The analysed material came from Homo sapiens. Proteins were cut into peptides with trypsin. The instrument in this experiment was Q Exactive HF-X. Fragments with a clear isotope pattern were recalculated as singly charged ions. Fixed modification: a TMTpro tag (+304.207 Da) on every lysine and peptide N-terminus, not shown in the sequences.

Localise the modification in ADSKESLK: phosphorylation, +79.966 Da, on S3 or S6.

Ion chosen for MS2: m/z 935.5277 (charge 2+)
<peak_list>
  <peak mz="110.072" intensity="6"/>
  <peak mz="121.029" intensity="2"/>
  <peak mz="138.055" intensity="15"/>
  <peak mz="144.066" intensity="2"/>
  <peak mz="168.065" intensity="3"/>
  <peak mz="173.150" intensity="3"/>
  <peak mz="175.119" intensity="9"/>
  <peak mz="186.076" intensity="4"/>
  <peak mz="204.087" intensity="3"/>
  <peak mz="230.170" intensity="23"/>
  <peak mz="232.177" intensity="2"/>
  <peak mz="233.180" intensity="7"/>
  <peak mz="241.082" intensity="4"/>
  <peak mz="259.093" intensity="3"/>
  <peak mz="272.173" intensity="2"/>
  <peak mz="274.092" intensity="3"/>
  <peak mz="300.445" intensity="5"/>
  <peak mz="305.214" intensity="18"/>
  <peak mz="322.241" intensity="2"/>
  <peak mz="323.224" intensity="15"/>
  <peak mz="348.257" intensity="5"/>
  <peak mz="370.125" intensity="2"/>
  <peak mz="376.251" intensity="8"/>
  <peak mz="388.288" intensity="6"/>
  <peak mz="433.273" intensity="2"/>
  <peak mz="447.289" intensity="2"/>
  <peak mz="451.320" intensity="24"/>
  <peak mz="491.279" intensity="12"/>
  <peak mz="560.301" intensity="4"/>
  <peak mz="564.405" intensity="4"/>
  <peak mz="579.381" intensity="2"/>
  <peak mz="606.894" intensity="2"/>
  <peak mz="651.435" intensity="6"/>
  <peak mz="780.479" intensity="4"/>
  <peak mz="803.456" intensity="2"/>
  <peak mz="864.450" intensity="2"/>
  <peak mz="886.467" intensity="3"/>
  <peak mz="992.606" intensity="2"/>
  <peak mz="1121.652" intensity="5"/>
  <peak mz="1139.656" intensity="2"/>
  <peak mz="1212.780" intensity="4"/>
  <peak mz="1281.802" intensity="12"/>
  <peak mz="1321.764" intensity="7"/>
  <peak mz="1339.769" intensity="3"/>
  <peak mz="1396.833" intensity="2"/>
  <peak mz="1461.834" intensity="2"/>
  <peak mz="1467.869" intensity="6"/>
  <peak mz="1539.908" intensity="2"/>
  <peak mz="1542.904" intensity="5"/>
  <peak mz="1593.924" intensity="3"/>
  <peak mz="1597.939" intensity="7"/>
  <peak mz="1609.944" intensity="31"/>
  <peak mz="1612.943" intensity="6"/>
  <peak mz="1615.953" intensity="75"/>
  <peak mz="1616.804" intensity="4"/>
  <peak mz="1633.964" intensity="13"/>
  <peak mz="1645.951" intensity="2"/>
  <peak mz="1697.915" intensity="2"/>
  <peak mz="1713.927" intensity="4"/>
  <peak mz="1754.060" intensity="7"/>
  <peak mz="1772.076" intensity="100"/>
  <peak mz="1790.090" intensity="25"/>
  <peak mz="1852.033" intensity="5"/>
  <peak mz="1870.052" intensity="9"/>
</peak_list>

The modification is located at S3, i.e. ADS(ph)KESLK. The ions y3 at 651.435, y4 at 780.479 and y5 at 1212.780 fit S3 and not S6.

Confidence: confident, 99%
Annotated peaks:
305.214  whole tag
348.257  a1
376.251  b1
451.320  y1
491.279  b2
560.301  b3-H3PO4
564.405  y2
606.894  y5^2
651.435  y3
780.479  y4
992.606  b4-H3PO4
1121.652  b5-H3PO4
1212.780  y5
1281.802  y6-H3PO4
1321.764  b7-H3PO4
1396.833  y7-H3PO4
1870.052  prec